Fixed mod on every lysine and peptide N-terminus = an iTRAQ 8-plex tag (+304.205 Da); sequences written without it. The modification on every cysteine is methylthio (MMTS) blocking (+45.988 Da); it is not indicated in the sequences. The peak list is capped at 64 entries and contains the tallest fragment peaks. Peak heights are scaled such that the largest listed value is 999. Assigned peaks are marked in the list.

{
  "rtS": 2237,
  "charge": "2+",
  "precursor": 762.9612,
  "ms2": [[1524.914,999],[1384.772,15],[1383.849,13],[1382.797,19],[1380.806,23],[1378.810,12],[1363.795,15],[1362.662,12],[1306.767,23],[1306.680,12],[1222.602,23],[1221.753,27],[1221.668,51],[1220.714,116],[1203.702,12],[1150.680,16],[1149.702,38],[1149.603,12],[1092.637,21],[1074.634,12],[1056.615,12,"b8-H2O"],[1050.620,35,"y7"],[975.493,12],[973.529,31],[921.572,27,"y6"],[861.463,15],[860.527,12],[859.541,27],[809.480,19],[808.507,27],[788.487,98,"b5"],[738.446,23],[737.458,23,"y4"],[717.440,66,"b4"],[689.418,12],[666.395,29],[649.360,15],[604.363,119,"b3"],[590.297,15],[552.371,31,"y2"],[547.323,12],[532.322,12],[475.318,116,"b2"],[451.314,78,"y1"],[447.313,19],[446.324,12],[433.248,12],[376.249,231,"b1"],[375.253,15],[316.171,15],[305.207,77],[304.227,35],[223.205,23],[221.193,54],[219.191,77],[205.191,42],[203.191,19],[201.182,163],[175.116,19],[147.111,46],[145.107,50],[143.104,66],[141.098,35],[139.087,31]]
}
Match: AVELAANTK
ID confidence: 99%
Calculated monoisotopic mass: 1523.9133 Da | Share of listed intensity explained: 25% | Backbone bonds with an ion: 7 of 8 | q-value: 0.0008 | From protein: Transketolase (TKT, P29401) | Taxon: Homo sapiens

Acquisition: Source species: Homo sapiens. Digestion enzyme: trypsin. The instrument used was TripleTOF 5600.